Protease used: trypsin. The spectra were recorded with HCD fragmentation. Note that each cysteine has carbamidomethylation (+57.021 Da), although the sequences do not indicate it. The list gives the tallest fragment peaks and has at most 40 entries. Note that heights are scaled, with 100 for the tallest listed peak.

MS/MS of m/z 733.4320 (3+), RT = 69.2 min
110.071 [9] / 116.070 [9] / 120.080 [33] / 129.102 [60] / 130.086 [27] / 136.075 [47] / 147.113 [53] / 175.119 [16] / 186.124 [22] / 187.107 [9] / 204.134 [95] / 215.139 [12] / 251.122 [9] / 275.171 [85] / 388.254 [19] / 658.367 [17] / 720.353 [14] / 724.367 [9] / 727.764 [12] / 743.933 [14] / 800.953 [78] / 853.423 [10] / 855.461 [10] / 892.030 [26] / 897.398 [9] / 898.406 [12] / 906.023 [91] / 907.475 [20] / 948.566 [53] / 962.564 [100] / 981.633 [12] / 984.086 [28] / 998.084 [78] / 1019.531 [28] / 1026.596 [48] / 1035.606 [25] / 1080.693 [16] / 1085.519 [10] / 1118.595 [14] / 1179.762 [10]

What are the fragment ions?
- y1, 147.113
- y2, 204.134
- y3, 275.171
- y4, 388.254
- y9, 981.633
- y10, 1080.693
- y11, 1179.762
- b6, 720.353
- b9, 1019.531
- b10, 1118.595
- b13²⁺, 743.933
- b14²⁺, 800.953
- b16²⁺, 906.023
- b17²⁺, 962.564
- b18²⁺, 998.084
- b19²⁺, 1026.596
- y1-H2O, 129.102
- y1-NH3, 130.086
- y2-H2O, 186.124
- y2-NH3, 187.107
- a2, 251.122
- precursor-NH3³⁺, 727.764
- imm F, 120.080

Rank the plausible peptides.
MFLRGDSVIVVLRNPLIAGK, very high

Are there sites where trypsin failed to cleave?
2: after R4 and R13.